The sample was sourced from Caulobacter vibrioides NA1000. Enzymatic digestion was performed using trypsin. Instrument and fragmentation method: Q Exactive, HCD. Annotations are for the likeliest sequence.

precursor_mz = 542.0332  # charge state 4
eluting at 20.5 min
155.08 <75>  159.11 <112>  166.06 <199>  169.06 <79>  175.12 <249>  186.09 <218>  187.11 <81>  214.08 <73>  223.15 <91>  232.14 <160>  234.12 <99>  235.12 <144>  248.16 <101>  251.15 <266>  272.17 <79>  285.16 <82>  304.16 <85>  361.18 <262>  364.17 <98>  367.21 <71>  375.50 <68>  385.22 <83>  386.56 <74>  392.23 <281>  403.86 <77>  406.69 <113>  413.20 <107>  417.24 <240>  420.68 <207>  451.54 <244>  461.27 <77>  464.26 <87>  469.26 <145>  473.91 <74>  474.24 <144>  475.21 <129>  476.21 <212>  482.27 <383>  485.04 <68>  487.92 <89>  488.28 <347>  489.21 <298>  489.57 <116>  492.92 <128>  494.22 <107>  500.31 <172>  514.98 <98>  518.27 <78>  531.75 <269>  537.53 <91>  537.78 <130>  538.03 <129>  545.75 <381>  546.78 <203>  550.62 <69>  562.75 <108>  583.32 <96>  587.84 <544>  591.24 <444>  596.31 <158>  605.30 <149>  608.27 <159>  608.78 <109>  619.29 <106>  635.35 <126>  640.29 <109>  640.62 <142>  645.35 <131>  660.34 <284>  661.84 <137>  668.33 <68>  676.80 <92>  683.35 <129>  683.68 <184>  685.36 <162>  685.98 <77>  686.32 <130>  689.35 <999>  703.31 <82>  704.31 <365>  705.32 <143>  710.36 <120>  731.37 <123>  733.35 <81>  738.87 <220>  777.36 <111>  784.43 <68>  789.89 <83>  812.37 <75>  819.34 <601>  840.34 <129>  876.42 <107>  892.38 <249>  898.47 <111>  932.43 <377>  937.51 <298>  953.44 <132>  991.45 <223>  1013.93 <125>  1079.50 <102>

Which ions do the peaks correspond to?
175.12  y1 +R
304.16  y2 +E
417.24  y3 +I
488.28  y4 +A
635.35  y5 +F
587.84  y10++
392.23  y10+++
645.35  y11++ +D
731.37  y13++ +GD
487.92  y13+++
660.34  y17+++
689.35  y18+++ +S
187.11  b2 +VS
876.42  b8
991.45  b9 +D
159.11  a2
537.53  precursor-H2O++++
537.78  precursor-NH3++++
518.27  VRFD internal
538.03  precursor-NH3++++ iso1

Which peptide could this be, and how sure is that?
VSVRFDGDDARKPSFAIER
Posterior probability: 99%
Probably mixed in: IHGTDRDSAHFLDLDDEGR, charge 4, m/z 543.00; its peaks: y2 232.14, b2 251.15, y3 361.18, y4 476.21, y5 591.24, y8 932.43, b9 953.44, y9 1079.50